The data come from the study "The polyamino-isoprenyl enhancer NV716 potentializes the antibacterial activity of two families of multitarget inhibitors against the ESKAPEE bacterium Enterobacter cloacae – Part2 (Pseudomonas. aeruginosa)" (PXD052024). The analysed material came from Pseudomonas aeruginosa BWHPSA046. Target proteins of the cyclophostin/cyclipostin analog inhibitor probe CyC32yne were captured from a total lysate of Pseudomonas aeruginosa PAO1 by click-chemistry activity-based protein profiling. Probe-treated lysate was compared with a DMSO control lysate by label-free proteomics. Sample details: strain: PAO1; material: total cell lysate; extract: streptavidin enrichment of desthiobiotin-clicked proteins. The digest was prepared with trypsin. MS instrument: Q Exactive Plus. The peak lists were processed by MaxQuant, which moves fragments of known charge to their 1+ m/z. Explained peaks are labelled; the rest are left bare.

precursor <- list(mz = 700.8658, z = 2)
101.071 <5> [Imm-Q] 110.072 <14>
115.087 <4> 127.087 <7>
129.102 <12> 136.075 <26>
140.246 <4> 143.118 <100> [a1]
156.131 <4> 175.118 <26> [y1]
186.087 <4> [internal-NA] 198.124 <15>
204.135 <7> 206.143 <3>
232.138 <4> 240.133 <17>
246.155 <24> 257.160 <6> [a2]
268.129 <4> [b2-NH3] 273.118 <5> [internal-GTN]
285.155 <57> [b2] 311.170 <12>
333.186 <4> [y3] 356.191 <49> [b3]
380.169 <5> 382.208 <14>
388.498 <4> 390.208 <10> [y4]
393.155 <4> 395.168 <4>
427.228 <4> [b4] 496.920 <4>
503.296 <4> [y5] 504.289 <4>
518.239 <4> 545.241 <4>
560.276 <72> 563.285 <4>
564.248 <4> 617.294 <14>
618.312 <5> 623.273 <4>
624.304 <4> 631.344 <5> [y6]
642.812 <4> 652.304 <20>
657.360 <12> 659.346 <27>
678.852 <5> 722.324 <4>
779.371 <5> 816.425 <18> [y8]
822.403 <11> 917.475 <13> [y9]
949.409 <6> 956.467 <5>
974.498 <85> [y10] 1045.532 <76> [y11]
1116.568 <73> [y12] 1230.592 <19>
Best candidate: (+57.02)-LNAAGTNAQLGASR (65%)
Measured neutral mass: 1399.717 Da